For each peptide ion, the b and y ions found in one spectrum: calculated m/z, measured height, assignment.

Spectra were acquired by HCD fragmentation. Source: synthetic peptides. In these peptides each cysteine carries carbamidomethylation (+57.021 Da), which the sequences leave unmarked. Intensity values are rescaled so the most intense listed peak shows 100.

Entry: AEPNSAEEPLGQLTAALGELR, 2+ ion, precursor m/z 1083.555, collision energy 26
<pre>
288.203,9 = y2
474.267,17 = y4
499.215,14 = b5
570.252,11 = b6
587.351,10 = y5
658.388,12 = y6
699.294,8 = b7
729.425,10 = y7
828.337,22 = b8
830.473,16 = y8
943.557,9 = y9
983.516,100 = y19(2+)
1128.637,20 = y11
1223.554,5 = b12
1338.774,94 = y13
1467.817,20 = y14
1596.859,14 = y15
1667.896,11 = y16
1754.928,5 = y17
</pre>

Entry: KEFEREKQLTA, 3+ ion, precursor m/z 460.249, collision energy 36
<pre>
191.103,100 = y2
258.145,7 = b2
304.187,3 = y3
345.682,2 = b5(2+)
405.213,2 = b3
410.203,20 = b6(2+)
474.251,54 = b7(2+)
534.256,7 = b4
538.280,43 = b8(2+)
561.301,9 = y9(2+)
594.822,13 = b9(2+)
625.822,9 = y10(2+)
690.357,34 = b5
819.400,60 = b6
974.527,3 = y8
1075.553,5 = b8
</pre>

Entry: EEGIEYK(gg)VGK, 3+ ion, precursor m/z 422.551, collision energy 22
<pre>
147.113,12 = y1
152.105,1 = y3(2+)
204.134,80 = y2
259.092,10 = b2
273.174,28 = y4(2+)
303.203,100 = y3
316.114,5 = b3
354.706,69 = y5(2+)
419.227,40 = y6(2+)
429.198,9 = b4
475.769,17 = y7(2+)
482.225,2 = b7(2+)
504.280,43 = y8(2+)
545.341,37 = y4
558.241,8 = b5
568.801,2 = y9(2+)
708.404,26 = y5
721.304,6 = b6
837.446,25 = y6
963.442,1 = b7
</pre>

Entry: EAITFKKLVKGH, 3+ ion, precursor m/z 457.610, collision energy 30
<pre>
156.077,22 = y1
201.087,12 = b2
213.098,23 = y2
220.634,2 = y4(2+)
277.176,10 = y5(2+)
341.193,18 = y3
405.271,24 = y7(2+)
440.262,25 = y4
478.806,35 = y8(2+)
529.329,100 = y9(2+)
553.346,19 = y5
585.872,30 = y10(2+)
608.377,10 = b11(2+)
621.390,9 = y11(2+)
681.441,15 = y6
809.536,6 = y7
</pre>

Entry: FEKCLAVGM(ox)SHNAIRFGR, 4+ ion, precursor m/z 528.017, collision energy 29
<pre>
277.118,11 = b2
324.182,3 = y8(3+)
339.668,1 = b5(2+)
353.193,3 = y9(3+)
360.219,1 = y6(2+)
375.186,10 = b6(2+)
402.205,9 = y10(3+)
405.213,1 = b3
417.241,7 = y7(2+)
421.212,31 = y11(3+)
424.720,3 = b7(2+)
453.231,1 = b8(2+)
454.235,24 = y12(3+)
477.914,9 = y13(3+)
485.770,12 = y8(2+)
515.609,6 = y14(3+)
529.286,34 = y9(2+)
565.244,5 = b4
568.952,12 = y15(3+)
602.804,17 = y10(2+)
611.651,36 = y16(3+)
631.315,100 = y11(2+)
654.665,8 = y17(3+)
678.328,6 = b5
680.849,32 = y12(2+)
716.367,24 = y13(2+)
749.365,32 = b6
772.909,6 = y14(2+)
848.433,5 = b7
852.925,7 = y15(2+)
905.455,1 = b8
</pre>

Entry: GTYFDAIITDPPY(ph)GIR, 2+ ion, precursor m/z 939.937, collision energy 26
<pre>
175.119,3 = y1
322.140,2 = b3
584.235,3 = b5
655.272,10 = b6
685.307,3 = y5
768.356,15 = b7
782.360,100 = y6
881.440,7 = b8
897.387,8 = y7
982.488,3 = b9
998.434,22 = y8
1097.515,3 = b10
1111.518,28 = y9
1224.602,10 = y10
1295.640,5 = y11
1410.667,4 = y12
</pre>

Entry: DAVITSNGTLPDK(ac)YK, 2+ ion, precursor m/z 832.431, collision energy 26
<pre>
147.113,8 = y1
187.071,26 = b2
286.140,94 = b3
310.176,11 = y2
399.224,22 = b4
480.282,10 = y3
482.261,6 = y8(2+)
500.271,14 = b5
595.309,2 = y4
633.322,2 = y11(2+)
689.864,10 = y12(2+)
692.361,100 = y5
739.398,2 = y13(2+)
758.368,2 = b8
805.445,18 = y6
859.416,5 = b9
906.493,11 = y7
963.515,32 = y8
972.500,2 = b10
1077.557,31 = y9
1164.589,54 = y10
1265.637,86 = y11
1378.721,23 = y12
</pre>

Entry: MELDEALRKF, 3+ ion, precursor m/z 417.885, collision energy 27
<pre>
166.086,100 = y1
261.090,18 = b2
282.187,2 = y4(2+)
294.181,4 = y2
317.705,7 = y5(2+)
382.227,13 = y6(2+)
439.740,29 = y7(2+)
450.282,9 = y3
489.201,2 = b4
496.282,72 = y8(2+)
560.803,57 = y9(2+)
563.366,17 = y4
634.404,21 = y5
763.446,20 = y6
878.473,31 = y7
</pre>

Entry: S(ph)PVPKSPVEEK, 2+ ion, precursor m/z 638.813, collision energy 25
<pre>
147.113,7 = y1
265.058,4 = b2
276.155,17 = y2
364.127,47 = b3
387.183,2 = b7(2+)
405.198,3 = y3
408.727,1 = y7(2+)
457.253,35 = y8(2+)
506.787,24 = y9(2+)
555.314,87 = y10(2+)
601.319,5 = y5
676.307,2 = b6
688.351,7 = y6
816.446,2 = y7
872.428,2 = b8
913.499,100 = y8
1001.470,8 = b9
1012.567,2 = y9
1130.513,4 = b10
</pre>

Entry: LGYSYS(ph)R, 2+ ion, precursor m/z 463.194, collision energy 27
<pre>
171.113,55 = b2
175.119,16 = y1
334.176,11 = b3
342.117,5 = y2
378.142,15 = y5(2+)
505.181,6 = y3
592.213,45 = y4
755.276,35 = y5
812.297,100 = y6
</pre>